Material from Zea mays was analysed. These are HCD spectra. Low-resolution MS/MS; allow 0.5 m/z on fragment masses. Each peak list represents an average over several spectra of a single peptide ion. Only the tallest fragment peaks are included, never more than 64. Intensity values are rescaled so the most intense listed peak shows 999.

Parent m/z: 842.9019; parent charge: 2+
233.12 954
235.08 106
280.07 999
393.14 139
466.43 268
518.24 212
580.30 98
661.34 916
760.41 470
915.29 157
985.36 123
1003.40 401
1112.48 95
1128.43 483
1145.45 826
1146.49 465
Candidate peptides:
1. LFNGNEEQAAAFLFGG (prob. 90%)
PTMs: none
Assigned peaks: 280.07: y3 | 233.12: a2 | 1145.45: b11 | 1128.43: b11-NH3 | 1146.49: b11 isotope | 1003.40: b9 | 518.24: a5 | 915.29: b8-NH3 | 393.14: y4 | 985.36: b9-H2O